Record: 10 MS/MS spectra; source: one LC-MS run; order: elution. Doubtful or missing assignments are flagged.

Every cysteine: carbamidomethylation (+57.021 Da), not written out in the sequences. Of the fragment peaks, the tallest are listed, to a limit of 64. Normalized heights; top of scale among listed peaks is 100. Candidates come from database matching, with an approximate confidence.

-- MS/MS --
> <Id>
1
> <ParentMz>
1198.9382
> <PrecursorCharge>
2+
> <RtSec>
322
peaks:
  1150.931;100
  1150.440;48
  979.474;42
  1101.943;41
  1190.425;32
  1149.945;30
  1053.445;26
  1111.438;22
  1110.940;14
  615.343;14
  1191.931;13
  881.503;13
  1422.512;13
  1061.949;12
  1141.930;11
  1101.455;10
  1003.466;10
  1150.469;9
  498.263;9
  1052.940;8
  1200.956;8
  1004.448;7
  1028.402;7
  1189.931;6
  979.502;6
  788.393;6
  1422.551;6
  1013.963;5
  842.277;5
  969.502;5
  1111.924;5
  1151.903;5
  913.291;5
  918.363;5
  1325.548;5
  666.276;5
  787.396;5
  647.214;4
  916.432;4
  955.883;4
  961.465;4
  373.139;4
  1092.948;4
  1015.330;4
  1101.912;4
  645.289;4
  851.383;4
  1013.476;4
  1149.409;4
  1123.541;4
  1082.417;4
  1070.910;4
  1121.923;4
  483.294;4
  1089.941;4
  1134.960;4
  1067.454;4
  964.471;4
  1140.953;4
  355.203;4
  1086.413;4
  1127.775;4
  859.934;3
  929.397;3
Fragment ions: 483.29 is y4-H2O, 615.34 is y5, 787.40 is y7, 916.43 is y8, 1003.47 is y9, 1028.40 is y19-H3PO4^2, 1101.46 is y10-NH3, 1149.95 is p-H3PO4^2, 1150.44 is p-H3PO4^2 iso1, 1150.93 is p-H3PO4^2 iso2, 1189.93 is p-H2O^2, 1190.43 is p-NH3^2
Best candidate: ENQSEGKGS(ph)DS(ph)DSEGDNPEKK
Chance of being right: 40%
Not ruled out: ENQS(ph)EGKGSDS(ph)DSEGDNPEKK (prob. 25%); ENQS(ph)EGKGS(ph)DSDSEGDNPEKK (prob. 10%)
Precursor neutral mass: 2395.862 Da

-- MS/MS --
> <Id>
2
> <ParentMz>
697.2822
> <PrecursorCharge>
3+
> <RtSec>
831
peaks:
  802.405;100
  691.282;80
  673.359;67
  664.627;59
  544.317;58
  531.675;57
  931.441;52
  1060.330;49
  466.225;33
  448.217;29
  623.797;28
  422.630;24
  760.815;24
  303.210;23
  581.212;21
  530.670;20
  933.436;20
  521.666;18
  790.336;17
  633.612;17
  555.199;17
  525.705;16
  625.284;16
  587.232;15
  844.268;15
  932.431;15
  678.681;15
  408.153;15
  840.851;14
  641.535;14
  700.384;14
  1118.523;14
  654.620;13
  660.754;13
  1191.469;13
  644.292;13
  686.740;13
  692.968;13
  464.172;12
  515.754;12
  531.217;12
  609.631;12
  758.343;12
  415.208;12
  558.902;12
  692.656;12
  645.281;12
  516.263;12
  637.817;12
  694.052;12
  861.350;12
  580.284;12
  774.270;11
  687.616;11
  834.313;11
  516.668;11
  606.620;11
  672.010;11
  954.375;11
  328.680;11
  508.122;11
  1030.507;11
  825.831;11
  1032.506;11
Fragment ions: 303.21 is y2, 422.63 is b7^2, 466.23 is y8^2, 515.75 is y9^2, 521.67 is b9-H2O^2, 530.67 is b9^2, 531.22 is b10-H3PO4^2, 544.32 is y5, 580.28 is y10^2, 623.80 is y11^2, 664.63 is p-H3PO4^3, 673.36 is y6, 691.28 is p-H2O^3, 802.41 is y7, 844.27 is b7, 931.44 is y8, 1030.51 is y9, 1060.33 is b9
Best candidate: S(ph)RSTCGDSEVEEESPGKR
Chance of being right: 45%
Not ruled out: SRS(ph)TCGDSEVEEESPGKR (prob. 30%); SRST(ph)CGDSEVEEESPGKR (prob. 15%)
From protein: Bromodomain-containing protein 1 (BRD1, O95696) | Precursor neutral mass: 2088.825 Da

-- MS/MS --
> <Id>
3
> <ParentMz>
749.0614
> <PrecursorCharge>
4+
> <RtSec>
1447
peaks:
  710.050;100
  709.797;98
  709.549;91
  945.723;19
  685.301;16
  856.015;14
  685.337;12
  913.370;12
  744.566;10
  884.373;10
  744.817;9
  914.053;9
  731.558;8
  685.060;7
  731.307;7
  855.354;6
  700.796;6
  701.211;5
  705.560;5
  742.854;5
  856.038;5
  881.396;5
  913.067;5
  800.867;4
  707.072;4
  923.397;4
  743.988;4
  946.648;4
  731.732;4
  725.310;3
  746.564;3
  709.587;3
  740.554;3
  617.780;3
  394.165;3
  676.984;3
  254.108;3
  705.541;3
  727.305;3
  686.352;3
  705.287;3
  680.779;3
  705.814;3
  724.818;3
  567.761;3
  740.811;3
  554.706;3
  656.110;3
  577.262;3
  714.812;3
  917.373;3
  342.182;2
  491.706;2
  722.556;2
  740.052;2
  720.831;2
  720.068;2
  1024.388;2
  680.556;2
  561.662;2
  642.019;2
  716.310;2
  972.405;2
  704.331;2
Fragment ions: 685.34 is y12^2, 725.31 is y19^3, 731.31 is y26^4, 731.56 is y26^4 iso1, 742.85 is y13^2, 744.57 is p-H2O^4, 744.82 is p-NH3^4
Best candidate: AS(ph)PSSPGRQDSDEDDGPQRVEEVDQGR
Chance of being right: 25%
Not ruled out: ASPSS(ph)PGRQDSDEDDGPQRVEEVDQGR (prob. 25%); ASPS(ph)SPGRQDSDEDDGPQRVEEVDQGR (prob. 5%)
Precursor neutral mass: 2992.216 Da

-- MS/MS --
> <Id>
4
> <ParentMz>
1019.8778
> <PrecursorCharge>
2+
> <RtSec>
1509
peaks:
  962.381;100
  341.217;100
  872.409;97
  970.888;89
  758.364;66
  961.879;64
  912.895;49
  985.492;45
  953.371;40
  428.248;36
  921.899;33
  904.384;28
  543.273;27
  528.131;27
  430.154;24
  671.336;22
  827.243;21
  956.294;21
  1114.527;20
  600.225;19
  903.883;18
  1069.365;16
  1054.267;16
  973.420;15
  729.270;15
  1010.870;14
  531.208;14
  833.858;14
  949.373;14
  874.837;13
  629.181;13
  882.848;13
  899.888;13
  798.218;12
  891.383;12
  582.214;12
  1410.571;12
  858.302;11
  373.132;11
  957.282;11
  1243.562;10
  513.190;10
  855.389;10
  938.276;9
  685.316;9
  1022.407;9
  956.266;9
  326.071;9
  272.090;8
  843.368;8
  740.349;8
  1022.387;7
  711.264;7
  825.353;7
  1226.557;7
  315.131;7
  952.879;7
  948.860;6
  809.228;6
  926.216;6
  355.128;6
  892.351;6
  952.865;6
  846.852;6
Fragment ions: 315.13 is b4-H3PO4, 326.07 is b3, 341.22 is y3, 428.25 is y4, 430.15 is b5-H3PO4, 528.13 is b5, 531.21 is b6-H3PO4, 543.27 is y5, 629.18 is b6, 671.34 is y6, 740.35 is y7-H2O, 758.36 is y7, 827.24 is b8-H3PO4, 855.39 is y8-NH3, 872.41 is y8, 892.35 is y16-NH3^2, 956.29 is b9-H3PO4, 970.89 is p-H3PO4^2, 985.49 is y9, 1010.87 is p-H2O^2, 1054.27 is b9, 1069.37 is b10-H3PO4, 1114.53 is y10, 1226.56 is y11-NH3, 1243.56 is y11, 1410.57 is y12
Best candidate: S(ph)ASSDTS(ph)EELNSQDSPPK
Chance of being right: 65%
Not ruled out: SAS(ph)SDTS(ph)EELNSQDSPPK (prob. 20%); SASS(ph)DTS(ph)EELNSQDSPPK (prob. 10%)
From protein: Na(+)/H(+) exchange regulatory cofactor NHE-RF1 (NHERF1, O14745) | Precursor neutral mass: 2037.741 Da

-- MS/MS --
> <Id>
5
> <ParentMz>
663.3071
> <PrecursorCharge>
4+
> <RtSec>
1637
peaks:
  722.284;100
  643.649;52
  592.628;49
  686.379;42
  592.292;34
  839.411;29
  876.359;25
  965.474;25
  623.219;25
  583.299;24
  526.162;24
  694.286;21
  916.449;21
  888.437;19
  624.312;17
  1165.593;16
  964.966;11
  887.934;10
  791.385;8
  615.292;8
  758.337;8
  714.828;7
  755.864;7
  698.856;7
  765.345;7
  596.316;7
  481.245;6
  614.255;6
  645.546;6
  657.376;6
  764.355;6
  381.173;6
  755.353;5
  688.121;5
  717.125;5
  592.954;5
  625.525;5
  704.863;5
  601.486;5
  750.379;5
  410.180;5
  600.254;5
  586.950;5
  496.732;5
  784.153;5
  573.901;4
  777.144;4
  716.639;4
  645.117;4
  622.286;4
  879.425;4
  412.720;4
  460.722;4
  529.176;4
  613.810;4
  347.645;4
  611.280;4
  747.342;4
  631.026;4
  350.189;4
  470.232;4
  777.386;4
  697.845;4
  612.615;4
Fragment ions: 381.17 is internal PPAD, 526.16 is b4, 583.30 is y12^2, 592.29 is y18^3, 592.63 is y18^3 iso1, 623.22 is b5, 624.31 is b6-H3PO4, 643.65 is y20^3, 686.38 is y7, 694.29 is a6, 697.85 is y14^2, 722.28 is b6, 755.35 is y15^2, 839.41 is y17^2, 876.36 is b8, 879.43 is y18-NH3^2, 887.93 is y18^2, 888.44 is y18^2 iso1, 916.45 is y19^2, 964.97 is y20^2, 965.47 is y20^2 iso1, 1165.59 is y12
Best candidate: RSS(ph)DPVPGPPADTQPSASHPGGQSLK
Chance of being right: 45%
Not ruled out: RS(ph)SDPVPGPPADTQPSASHPGGQSLK (prob. 45%)
From protein: Partitioning defective 3 homolog B (PARD3B, Q8TEW8) | Precursor neutral mass: 2649.199 Da

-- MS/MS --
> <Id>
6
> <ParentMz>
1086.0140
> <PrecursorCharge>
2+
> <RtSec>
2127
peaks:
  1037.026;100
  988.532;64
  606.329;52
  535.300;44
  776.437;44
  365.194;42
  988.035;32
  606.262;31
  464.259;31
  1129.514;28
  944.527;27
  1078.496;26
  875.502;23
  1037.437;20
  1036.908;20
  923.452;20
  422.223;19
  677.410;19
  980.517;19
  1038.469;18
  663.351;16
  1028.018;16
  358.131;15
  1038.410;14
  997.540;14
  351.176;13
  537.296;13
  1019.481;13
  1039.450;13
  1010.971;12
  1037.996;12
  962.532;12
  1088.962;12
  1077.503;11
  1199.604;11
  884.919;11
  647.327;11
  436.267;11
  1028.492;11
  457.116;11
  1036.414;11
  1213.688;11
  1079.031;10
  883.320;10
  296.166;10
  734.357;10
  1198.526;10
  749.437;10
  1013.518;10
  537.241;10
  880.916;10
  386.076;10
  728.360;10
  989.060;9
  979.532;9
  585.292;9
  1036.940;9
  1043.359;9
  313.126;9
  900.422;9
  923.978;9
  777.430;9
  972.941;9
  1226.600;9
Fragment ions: 351.18 is internal NHV, 365.19 is b3, 422.22 is y4, 436.27 is a4, 464.26 is b4, 535.30 is b5, 537.24 is y5, 606.26 is y6-H3PO4, 606.33 is b6, 663.35 is b7, 734.36 is y7-H3PO4, 776.44 is b8, 875.50 is b9, 923.45 is y18-H3PO4^2, 944.53 is b10-H3PO4, 1037.03 is p-H3PO4^2, 1077.50 is p-NH3^2, 1129.51 is y10, 1198.53 is y11-H3PO4, 1226.60 is b12
Best candidate: LNHVAAGLVS(ph)PSLKS(ph)DTSSK
Chance of being right: 60%
Not ruled out: LNHVAAGLVSPS(ph)LKS(ph)DTSSK (prob. 15%); LNHVAAGLVS(ph)PS(ph)LKSDTSSK (prob. 15%)
From protein: Serine/arginine-rich splicing factor 11 (SRSF11, Q05519) | Precursor neutral mass: 2170.013 Da

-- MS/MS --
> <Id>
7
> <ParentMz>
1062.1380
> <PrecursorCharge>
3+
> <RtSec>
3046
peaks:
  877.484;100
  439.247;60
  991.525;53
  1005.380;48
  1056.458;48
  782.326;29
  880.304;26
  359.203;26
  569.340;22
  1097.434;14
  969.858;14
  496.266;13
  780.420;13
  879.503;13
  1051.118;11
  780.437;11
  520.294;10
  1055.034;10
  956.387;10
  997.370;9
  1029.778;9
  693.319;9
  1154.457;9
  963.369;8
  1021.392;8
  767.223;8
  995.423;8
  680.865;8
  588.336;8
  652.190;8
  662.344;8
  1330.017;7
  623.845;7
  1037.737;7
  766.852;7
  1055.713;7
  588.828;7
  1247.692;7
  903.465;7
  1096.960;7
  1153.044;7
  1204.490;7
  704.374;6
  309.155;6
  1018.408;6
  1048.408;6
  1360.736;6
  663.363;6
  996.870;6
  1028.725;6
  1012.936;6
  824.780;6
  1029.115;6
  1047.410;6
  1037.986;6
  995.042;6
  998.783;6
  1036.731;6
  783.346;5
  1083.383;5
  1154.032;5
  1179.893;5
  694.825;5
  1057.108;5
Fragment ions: 309.16 is internal NPP, 359.20 is y3, 439.25 is y8^2, 496.27 is y9^2, 569.34 is y5, 588.34 is y11^2, 623.85 is y12^2, 652.19 is b6, 680.87 is y13^2, 767.22 is b7, 780.44 is y7, 782.33 is b8-H3PO4, 877.48 is y8, 880.30 is b8, 991.53 is y9, 1056.46 is p-NH3^3, 1153.04 is y21^2, 1360.74 is y13
Best candidate: SGS(ph)DPQDINEQEESEVNAIANPPNPLPSR
Chance of being right: 50%
Not ruled out: S(ph)GSDPQDINEQEESEVNAIANPPNPLPSR (prob. 40%)
From protein: 1-phosphatidylinositol 4,5-bisphosphate phosphodiesterase epsilon-1 (PLCE1, Q9P212) | Precursor neutral mass: 3183.392 Da

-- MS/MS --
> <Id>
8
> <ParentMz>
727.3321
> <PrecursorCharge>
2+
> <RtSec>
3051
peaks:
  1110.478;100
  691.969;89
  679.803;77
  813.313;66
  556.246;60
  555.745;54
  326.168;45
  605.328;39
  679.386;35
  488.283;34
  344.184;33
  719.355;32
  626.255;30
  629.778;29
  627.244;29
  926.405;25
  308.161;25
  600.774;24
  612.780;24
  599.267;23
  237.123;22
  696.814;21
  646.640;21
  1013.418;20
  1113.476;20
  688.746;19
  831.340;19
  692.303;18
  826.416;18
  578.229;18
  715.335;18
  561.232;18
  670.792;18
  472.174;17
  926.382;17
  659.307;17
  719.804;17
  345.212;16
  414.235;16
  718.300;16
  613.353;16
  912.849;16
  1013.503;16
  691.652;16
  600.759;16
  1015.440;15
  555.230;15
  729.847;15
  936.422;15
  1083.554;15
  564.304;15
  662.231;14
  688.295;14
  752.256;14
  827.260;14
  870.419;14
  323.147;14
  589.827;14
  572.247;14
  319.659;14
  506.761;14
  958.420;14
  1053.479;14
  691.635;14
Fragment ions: 326.17 is b3-H2O, 344.18 is b3, 345.21 is y3, 414.24 is y4-H3PO4, 506.76 is y9-H3PO4^2, 555.75 is y9^2, 556.25 is y9^2 iso1, 627.24 is y5, 715.34 is y6-H3PO4, 813.31 is y6, 926.41 is y7, 1013.42 is y8, 1110.48 is y9
Best candidate: ETLPSIWDS(ph)PTK
Chance of being right: 98%
Modifications: phosphorylation on S9 | Formula: C62H97N14O24P | Backbone bonds with an ion: 6 of 11 | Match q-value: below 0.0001 | From protein: Dolichyl-phosphate beta-glucosyltransferase (ALG5, Q9Y673) | Precursor neutral mass: 1452.650 Da | Order taken from the database: E1-L3, D8-S9, P10-K12

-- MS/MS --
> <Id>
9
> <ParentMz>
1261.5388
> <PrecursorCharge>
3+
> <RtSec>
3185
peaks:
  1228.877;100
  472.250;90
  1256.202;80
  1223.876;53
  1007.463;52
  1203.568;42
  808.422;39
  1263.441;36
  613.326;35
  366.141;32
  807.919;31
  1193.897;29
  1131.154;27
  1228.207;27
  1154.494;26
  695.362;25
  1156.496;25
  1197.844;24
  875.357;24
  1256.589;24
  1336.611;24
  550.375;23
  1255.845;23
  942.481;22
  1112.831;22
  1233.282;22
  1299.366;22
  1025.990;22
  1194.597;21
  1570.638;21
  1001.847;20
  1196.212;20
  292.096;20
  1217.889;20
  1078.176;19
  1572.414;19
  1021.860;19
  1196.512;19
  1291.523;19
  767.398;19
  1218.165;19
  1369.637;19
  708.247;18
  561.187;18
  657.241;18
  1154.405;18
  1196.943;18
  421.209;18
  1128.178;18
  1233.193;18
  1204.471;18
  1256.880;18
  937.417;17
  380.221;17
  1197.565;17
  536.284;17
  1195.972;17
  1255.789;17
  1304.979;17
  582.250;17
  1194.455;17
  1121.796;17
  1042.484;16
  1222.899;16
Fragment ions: 472.25 is y4, 695.36 is y13^2, 807.92 is y15^2, 808.42 is y15^2 iso1, 1154.49 is b9, 1228.88 is p-H3PO4^3, 1255.85 is p-NH3^3
Best candidate: LLS(ph)VHDFDFEGDS(ph)DDSTQPQGHSLHLSSVPEAR
Chance of being right: 20%
Not ruled out: LLS(ph)VHDFDFEGDSDDS(ph)TQPQGHSLHLSSVPEAR (prob. 10%); LLS(ph)VHDFDFEGDSDDST(ph)QPQGHSLHLSSVPEAR (prob. 5%)
Precursor neutral mass: 3781.595 Da

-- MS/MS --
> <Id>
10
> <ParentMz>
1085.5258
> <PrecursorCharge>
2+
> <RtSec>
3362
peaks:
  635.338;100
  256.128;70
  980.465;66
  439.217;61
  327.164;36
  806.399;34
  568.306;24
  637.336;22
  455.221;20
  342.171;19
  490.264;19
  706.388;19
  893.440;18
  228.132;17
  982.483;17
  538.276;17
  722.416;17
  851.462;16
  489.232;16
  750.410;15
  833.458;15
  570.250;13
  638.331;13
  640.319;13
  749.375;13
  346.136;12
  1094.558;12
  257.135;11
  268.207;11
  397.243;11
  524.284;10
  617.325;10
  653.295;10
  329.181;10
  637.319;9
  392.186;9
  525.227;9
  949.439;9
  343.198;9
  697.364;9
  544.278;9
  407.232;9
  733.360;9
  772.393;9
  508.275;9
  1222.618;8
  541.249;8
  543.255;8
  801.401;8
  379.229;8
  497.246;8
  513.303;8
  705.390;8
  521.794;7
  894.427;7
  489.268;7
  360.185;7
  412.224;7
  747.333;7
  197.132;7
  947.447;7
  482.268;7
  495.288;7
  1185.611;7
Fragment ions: 228.13 is a3, 256.13 is b3, 327.16 is b4, 329.18 is internal QLS, 343.20 is internal LTQ, 346.14 is internal SSGN, 439.22 is y3, 455.22 is b5, 489.23 is internal PVYE, 538.28 is y4, 568.31 is b6, 617.33 is y5-H2O, 635.34 is y5, 637.34 is b7-H3PO4, 749.38 is y6, 750.41 is b8-H3PO4, 806.40 is y7, 851.46 is b9-H3PO4, 893.44 is y8, 949.44 is b9, 980.47 is y9
Best candidate: (ac)-AAAAQLS(ph)LTQLSSGNPVYEK
Chance of being right: 90%
Not ruled out: (ac)-AAAAQLSLT(ph)QLSSGNPVYEK (prob. 5%)
Modifications: acetylation on the N-terminus and phosphorylation on S7 | Formula: C91H149N24O35P | Backbone bonds with an ion: 12 of 19 | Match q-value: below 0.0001 | From protein: Epidermal growth factor receptor substrate 15 (EPS15, P42566) | Precursor neutral mass: 2169.037 Da | Order taken from the database: A1-A3, S7-T9, Q10-L11, Y18-K20

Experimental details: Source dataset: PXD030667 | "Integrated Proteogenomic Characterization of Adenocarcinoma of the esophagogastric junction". Organism: Homo sapiens. Digest: trypsin. MS/MS acquired on autoflex.